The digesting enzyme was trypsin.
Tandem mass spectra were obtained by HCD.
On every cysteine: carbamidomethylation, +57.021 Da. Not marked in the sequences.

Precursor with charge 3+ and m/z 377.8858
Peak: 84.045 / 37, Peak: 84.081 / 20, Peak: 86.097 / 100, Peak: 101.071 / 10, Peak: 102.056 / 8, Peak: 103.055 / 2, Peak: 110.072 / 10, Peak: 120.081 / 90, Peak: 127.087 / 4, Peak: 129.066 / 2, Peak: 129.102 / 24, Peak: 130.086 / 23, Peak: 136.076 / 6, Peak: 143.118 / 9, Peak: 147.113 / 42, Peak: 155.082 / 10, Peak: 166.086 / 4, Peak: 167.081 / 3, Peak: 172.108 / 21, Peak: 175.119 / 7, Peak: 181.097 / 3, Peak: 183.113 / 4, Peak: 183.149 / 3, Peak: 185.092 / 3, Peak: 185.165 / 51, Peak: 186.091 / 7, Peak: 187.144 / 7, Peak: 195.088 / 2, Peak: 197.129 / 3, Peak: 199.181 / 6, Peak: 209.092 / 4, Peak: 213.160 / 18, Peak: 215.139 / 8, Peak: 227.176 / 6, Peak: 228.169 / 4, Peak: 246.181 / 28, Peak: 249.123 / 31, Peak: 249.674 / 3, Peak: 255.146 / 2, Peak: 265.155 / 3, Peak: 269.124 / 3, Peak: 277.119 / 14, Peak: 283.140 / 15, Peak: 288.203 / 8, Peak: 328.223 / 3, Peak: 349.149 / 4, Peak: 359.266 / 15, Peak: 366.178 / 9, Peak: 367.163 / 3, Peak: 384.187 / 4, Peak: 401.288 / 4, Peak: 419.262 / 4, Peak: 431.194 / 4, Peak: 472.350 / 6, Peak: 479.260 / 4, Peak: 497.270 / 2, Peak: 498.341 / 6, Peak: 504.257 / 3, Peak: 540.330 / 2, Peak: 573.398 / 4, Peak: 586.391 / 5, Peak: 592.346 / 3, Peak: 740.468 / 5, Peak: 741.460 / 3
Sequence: FEPGQTLIVK (99%)
Molecular formula: C53H86N12O15 | Calculated mass: 1130.6336 Da | Precursor mass error: +1.8 ppm | Observed mass: 1130.636 Da
Matched peaks:
147.11 y1
246.18 y2
359.27 y3
472.35 y4
573.40 y5
277.12 b2
431.19 b4
129.10 y1-H2O
130.09 y1-NH3
228.17 y2-H2O
740.47 y7-H2O
419.26 y8-H2O++
249.12 a2
127.09 internal PG-CO
155.08 internal PG
185.17 internal IV-CO
187.14 internal TL-CO
197.13 internal TL-H2O
199.18 internal LI-CO
213.16 internal IV
215.14 internal TL
227.18 internal LI
283.14 internal PGQ
328.22 internal TLI
384.19 internal PGQT
497.27 internal PGQTL
84.05 imm E-H2O
84.08 imm K-NH3
86.10 imm L/I
101.07 imm Q
102.06 imm E
120.08 imm F